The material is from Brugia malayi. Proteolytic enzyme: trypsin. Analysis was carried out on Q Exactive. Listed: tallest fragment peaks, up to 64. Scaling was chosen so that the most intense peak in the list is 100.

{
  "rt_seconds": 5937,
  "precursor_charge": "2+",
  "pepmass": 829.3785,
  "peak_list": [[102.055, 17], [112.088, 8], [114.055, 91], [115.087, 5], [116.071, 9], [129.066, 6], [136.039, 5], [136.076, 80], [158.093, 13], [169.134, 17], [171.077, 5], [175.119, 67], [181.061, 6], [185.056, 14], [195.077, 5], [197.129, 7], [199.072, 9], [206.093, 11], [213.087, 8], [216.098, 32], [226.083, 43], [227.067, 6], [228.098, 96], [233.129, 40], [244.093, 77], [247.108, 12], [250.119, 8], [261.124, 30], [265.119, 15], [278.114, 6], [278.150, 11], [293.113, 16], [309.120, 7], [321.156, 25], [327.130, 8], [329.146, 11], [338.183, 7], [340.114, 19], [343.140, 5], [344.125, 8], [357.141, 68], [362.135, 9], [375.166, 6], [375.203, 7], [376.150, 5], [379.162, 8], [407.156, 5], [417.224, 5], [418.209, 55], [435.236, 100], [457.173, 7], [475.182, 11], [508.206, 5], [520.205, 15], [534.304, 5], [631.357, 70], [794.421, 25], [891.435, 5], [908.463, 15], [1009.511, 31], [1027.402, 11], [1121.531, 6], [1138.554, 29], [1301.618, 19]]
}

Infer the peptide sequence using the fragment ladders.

The precursor ion (m/z 829.3785, charge 2+) has a neutral mass of 1656.742 Da.

y-ion series, C-terminus onward, starting at 19.018 (water plus a proton):
y1 175.119: +156.101 = R
y2 338.183: +163.064 = Y
y3 435.236: +97.053 = P
y4 534.304: +99.068 = V
y5 631.357: +97.053 = P
y6 794.421: +163.064 = Y
y7 908.463: +114.042 = N
y8 1009.511: +101.048 = T
y9 1138.554: +129.043 = E
y10 1301.618: +163.064 = Y
Intact peptide (MH+) less the final y ion: 356.13 = a gap that this step does not resolve

b series read N-terminus first; origin at a proton (1.007):
b1 114.055: +113.048 = A with the terminal +42.01
b2 228.098: +114.043 = N
b3 357.141: +129.043 = E
b4 520.205: +163.064 = Y
b 1027.402: +507.197 = a gap that this step does not resolve

The matched peptide reads [Acetyl]-ANEYETNYPVPYR and has a calculated mass of 1656.742 Da.

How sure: secure
Interpreted peaks:
102.055  Imm-E
112.088  Imm-R-NH3
114.055  b1
136.076  Imm-Y
158.093  y1-NH3
169.134  internal PV-CO
175.119  y1
197.129  internal PV
216.098  internal TN
226.083  internal NE-H2O
228.098  b2
233.129  internal YP-CO
244.093  internal NE
250.119  internal NY-CO
261.124  internal YP
265.119  internal EY-CO
278.114  internal NY
293.113  internal EY
321.156  y2-NH3
329.146  a3
338.183  y2
340.114  b3-NH3
357.141  b3
375.166  internal NYP
379.162  internal TNY
407.156  internal NEY
417.224  y3-H2O
418.209  y3-NH3
435.236  y3
508.206  internal YETN
520.205  b4
534.304  y4
631.357  y5
794.421  y6
891.435  y7-NH3
908.463  y7
1009.511  y8
1027.402  b8
1121.531  y9-NH3
1138.554  y9
1301.618  y10